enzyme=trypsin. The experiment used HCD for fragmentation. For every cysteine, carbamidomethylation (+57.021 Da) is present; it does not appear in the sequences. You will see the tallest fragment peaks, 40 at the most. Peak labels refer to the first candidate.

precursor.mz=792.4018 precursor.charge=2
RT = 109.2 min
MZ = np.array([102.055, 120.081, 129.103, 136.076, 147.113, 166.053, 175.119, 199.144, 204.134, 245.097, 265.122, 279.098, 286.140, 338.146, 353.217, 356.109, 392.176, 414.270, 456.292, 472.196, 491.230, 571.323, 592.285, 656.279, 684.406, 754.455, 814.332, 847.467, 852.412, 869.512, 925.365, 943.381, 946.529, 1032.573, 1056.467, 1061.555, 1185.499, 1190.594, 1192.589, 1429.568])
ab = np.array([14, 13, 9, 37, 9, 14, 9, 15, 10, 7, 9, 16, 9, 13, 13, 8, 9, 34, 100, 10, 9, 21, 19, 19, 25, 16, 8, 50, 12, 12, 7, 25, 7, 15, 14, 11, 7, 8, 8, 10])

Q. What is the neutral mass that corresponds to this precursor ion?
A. Multiplying (m/z − 1.00728) by 2 gives a neutral mass of 1582.789 Da.

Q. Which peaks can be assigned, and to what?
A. 147.113 = y1 | 204.134 = y2 | 414.270 = y4 | 869.512 = y8 | 1032.573 = y9 | 1192.589 = y10 | 279.098 = b2 | 392.176 = b3 | 129.103 = y1-H2O | 136.076 = imm Y

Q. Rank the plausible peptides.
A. YDLCYDVQLPLGK
Conf.: strong, 90%

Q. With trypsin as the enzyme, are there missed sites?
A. Missed cleavages: none.